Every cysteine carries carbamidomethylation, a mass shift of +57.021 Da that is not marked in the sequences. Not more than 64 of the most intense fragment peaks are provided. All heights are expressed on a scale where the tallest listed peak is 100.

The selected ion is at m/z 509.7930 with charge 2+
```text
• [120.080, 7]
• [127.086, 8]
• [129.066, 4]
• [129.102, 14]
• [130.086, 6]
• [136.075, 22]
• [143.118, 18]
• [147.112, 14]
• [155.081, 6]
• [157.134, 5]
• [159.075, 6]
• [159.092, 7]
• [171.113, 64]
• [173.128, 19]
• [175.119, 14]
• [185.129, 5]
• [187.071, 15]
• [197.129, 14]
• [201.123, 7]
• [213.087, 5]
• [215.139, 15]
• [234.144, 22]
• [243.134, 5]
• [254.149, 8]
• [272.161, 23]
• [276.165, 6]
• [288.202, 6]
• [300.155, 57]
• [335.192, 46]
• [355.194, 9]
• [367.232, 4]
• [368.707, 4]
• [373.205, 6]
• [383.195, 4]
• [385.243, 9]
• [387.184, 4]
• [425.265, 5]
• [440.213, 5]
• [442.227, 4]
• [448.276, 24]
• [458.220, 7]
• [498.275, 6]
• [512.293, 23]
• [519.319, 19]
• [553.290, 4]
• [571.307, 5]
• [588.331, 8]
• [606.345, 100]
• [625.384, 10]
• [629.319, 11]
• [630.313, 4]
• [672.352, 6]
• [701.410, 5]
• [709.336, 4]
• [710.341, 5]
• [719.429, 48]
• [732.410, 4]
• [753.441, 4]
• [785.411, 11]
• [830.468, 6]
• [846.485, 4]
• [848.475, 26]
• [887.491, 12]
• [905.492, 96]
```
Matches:
* LGEISALTSK 99%
Modifications: none; Molecular formula: C44H79N11O16; Theoretical neutral mass: 1017.5706 Da; Mass error: +0.8 ppm; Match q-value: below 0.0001; Protein: Vinculin (VCL, P18206); Observed mass: 1017.571 Da
Ion assignments:
606.35  y6
905.49  y9
171.11  b2
300.16  b3
719.43  y7
335.19  y3
848.48  y8
448.28  y4
272.16  a3
234.14  y2
173.13  internal-IS-CO
143.12  a2
215.14  internal-LT
187.07  internal-GE
147.11  y1
129.10  y1-H2O
197.13  internal-LT-H2O
385.24  internal-ISAL
588.33  y6-H2O
201.12  internal-IS
159.08  internal-SA
373.21  internal-SALT
830.47  y8-H2O
130.09  y1-NH3
157.13  internal-AL-CO
185.13  internal-AL
243.13  internal-EI
571.31  b6
387.18  internal-GEIS

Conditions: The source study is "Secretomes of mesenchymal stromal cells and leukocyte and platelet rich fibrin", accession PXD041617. The sample comes from Homo sapiens. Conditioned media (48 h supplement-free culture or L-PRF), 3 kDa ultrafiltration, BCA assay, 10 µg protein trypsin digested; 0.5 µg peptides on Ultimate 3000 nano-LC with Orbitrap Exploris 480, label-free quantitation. Sample details: material: L-PRF conditioned medium; extract: conditioned medium, 3 kDa ultrafiltration. Enzyme used for proteolysis: trypsin. Dissociation method: HCD.